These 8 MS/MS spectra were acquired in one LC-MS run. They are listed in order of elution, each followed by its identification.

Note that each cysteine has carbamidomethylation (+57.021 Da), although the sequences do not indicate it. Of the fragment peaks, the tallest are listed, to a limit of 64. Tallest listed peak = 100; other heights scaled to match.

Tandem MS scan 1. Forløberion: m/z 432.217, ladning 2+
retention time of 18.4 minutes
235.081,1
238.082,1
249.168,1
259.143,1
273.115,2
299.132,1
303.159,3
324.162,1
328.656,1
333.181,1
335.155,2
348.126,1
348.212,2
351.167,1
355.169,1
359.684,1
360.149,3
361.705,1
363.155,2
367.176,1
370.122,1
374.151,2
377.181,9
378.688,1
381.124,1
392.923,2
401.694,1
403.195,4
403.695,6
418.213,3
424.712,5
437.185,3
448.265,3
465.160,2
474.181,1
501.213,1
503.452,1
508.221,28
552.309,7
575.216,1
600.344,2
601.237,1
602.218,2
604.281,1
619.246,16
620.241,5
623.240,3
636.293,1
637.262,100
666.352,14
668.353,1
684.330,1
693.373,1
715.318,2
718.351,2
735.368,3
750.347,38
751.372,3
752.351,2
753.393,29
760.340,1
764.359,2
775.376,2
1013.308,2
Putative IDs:
1) IIEMSDR (99%)
Mods: none
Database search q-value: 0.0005
Organism: Flavobacterium johnsoniae
Stretches of unproven order: S5-R7
Peak annotations: 273.12 is y2-NH3+ | 360.15 is y3-NH3+ | 377.18 is y3+ | 508.22 is y4+ | 619.25 is y5-H2O+ | 620.24 is y5-NH3+ | 637.26 is y5+ | 750.35 is y6+

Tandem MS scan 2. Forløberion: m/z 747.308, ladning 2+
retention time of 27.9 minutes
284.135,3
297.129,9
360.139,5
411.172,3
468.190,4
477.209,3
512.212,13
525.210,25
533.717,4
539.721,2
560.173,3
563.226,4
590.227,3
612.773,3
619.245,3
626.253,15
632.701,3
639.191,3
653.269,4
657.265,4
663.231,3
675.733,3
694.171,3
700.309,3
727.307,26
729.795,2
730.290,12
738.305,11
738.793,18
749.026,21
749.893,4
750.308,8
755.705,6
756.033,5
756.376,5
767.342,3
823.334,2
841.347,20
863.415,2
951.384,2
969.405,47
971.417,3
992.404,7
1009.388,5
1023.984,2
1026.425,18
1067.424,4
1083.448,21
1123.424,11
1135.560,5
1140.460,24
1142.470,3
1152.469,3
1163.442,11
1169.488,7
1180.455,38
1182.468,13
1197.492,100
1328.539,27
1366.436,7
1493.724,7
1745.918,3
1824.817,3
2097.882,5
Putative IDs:
1) [-17.0265]-QREDNTNQGGGGMF (99%)
Mods: cyclisation to pyroglutamate on the N-terminus
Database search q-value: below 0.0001
Organism: Flavobacterium johnsoniae
Stretches of unproven order: Q1-D4
Peak annotations: 297.13 is y2+ | 411.17 is y4+ | 468.19 is y5+ | 512.21 is b4+ | 525.21 is y6+ | 533.72 is b10-NH3++ | 626.25 is b5+ | 653.27 is y7+ | 727.31 is b6+ | 738.31 is p-H2O++ | 738.79 is p-NH3++ | 823.33 is b7-H2O+ | 841.35 is b7+ | 951.38 is b8-H2O+ | 969.41 is b8+ | 1009.39 is b9-NH3+ | 1026.43 is b9+ | 1083.45 is b10+ | 1123.42 is b11-NH3+ | 1140.46 is b11+ | 1180.46 is b12-NH3+ | 1197.49 is b12+ | 1328.54 is b13+

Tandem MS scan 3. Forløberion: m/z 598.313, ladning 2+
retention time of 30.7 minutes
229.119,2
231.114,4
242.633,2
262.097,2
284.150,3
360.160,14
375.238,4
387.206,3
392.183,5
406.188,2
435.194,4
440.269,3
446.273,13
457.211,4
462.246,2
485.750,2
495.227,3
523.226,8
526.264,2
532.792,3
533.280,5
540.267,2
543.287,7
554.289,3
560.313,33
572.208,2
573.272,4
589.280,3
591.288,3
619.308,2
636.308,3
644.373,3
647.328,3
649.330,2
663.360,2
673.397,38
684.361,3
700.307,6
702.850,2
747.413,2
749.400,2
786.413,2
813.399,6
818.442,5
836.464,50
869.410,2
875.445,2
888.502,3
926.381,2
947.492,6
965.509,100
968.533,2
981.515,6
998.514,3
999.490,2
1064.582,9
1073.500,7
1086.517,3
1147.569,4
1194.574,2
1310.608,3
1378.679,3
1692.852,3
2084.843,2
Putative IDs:
1) MVEYLNATVR (99%)
Mods: none
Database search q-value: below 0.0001
Organism: Flavobacterium johnsoniae
Stretches of unproven order: T8-R10
Peak annotations: 229.12 is VE internal | 231.11 is b2+ | 360.16 is b3+ | 375.24 is y3+ | 392.18 is VEY internal | 446.27 is y4+ | 495.23 is a4+ | 523.23 is b4+ | 532.79 is y9++ | 543.29 is y5-NH3+ | 560.31 is y5+ | 636.31 is b5+ | 673.40 is y6+ | 818.44 is y7-H2O+ | 836.46 is y7+ | 947.49 is y8-H2O+ | 965.51 is y8+ | 1064.58 is y9+

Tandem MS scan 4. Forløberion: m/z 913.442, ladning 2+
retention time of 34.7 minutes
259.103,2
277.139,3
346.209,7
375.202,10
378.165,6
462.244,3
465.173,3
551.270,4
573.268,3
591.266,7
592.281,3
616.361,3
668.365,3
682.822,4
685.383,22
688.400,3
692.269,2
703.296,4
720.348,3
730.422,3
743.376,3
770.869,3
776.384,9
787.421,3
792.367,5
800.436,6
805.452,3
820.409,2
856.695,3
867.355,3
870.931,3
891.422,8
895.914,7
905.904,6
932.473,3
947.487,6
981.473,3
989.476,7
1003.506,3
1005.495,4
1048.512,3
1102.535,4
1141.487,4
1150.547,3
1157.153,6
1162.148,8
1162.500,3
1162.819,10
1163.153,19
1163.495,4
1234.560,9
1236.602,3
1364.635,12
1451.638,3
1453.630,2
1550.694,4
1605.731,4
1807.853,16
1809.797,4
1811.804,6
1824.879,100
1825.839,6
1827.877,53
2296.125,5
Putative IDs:
1) FQVSESSNFDPELQAK (90%)
Mods: none
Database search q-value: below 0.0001
Organism: Flavobacterium johnsoniae
Stretches of unproven order: F1-V3, S6-N8, F9-D10, P11-L13, Q14-K16
Peak annotations: 259.10 is b2-NH3+ | 346.21 is y3+ | 375.20 is b3+ | 573.27 is b5-H2O+ | 591.27 is b5+ | 668.37 is y6-NH3+ | 682.82 is y12++ | 685.38 is y6+ | 947.49 is y8+ | 1141.49 is b10+ | 1364.64 is y12+ | 1451.64 is y13+

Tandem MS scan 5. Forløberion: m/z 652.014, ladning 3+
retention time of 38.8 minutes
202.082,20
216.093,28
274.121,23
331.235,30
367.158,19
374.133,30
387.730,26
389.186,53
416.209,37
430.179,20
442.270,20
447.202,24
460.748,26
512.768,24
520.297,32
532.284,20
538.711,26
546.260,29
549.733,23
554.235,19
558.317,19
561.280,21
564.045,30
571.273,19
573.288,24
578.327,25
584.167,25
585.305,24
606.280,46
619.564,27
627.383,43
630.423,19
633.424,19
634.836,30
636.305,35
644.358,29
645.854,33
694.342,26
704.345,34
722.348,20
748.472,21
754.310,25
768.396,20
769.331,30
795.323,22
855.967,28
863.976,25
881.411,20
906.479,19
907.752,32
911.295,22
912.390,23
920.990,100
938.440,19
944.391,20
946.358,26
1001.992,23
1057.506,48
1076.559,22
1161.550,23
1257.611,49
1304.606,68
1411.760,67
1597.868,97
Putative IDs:
1) IDQSVSHNGICLTVVAIK (90%)
Mods: only the fixed ones
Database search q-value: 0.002
Stretches of unproven order: D2-Q3, S4-V5, S6-N8, I10-C11, T13-V15, A16-K18
Peak annotations: 331.24 is y3+ | 606.28 is b11++ | 630.42 is y6+ | 704.35 is b13-H2O++ | 881.41 is b8+ | 920.99 is y17++ | 938.44 is b9+ | 1411.76 is y13+ | 1597.87 is y15+

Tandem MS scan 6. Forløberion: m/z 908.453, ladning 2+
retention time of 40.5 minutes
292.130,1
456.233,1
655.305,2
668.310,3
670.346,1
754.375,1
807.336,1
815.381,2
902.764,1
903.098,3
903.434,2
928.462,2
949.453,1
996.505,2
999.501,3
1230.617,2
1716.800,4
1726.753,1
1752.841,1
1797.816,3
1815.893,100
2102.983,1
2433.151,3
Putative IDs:
1) VKGWDYAELVSTYER (90%)
Mods: none
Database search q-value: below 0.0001
Stretches of unproven order: K2-D5, Y6-A7, S11-R15
Peak annotations: 655.31 is y5+ | 754.38 is y6+ | 949.45 is b8+ | 996.51 is y8+ | 1230.62 is y10+ | 1716.80 is y14+ | 1815.89 is p+

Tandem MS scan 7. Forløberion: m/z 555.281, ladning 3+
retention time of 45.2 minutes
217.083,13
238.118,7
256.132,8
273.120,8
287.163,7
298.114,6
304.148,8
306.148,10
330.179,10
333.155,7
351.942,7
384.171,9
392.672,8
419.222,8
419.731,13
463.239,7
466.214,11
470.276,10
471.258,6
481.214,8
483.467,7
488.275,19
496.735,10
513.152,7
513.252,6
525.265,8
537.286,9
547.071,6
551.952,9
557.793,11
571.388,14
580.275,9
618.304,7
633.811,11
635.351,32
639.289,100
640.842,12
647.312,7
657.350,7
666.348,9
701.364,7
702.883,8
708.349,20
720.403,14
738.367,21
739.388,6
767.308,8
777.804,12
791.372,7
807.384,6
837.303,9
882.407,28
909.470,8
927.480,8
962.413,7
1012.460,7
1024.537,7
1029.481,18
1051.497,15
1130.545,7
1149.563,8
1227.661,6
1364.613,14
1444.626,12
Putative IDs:
1) YRGFDVSGFFQGVGK (90%)
Mods: none
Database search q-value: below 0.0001
Organism: Flavobacterium johnsoniae
Stretches of unproven order: Y1-D5, S7-G8, Q11-K15
Peak annotations: 333.16 is FQG internal | 471.26 is y5-NH3+ | 488.28 is y5+ | 580.28 is b10-NH3++ | 635.35 is y6+ | 639.29 is b5+ | 738.37 is b6+ | 807.38 is b7-H2O+ | 882.41 is b8+ | 1012.46 is b9-NH3+ | 1029.48 is b9+

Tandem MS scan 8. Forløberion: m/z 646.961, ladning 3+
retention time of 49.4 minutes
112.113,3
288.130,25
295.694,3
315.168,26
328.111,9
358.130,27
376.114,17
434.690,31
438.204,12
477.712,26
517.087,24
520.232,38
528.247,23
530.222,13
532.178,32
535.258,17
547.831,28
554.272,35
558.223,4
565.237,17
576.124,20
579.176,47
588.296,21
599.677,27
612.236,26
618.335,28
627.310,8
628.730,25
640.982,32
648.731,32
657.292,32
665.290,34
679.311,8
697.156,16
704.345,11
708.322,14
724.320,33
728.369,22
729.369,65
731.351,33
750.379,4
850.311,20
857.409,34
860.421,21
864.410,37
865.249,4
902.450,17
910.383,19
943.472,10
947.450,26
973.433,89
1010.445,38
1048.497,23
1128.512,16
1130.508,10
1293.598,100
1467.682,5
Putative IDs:
1) TAYNDVFGVDETFFEGK (90%)
Mods: none
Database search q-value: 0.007
Organism: Flavobacterium johnsoniae
Stretches of unproven order: T1-F7, G8-D10, F13-K17
Peak annotations: 315.17 is y3-H2O+ | 477.71 is y8-H2O++ | 627.31 is y5+ | 679.31 is y12-NH3++ | 728.37 is y6+ | 857.41 is y7+ | 1128.51 is y10+

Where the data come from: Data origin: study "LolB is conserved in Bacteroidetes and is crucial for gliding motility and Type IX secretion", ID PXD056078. The sample comes from Flavobacterium johnsoniae. Proteolysis was carried out with trypsin. The instrument was timsTOF Pro.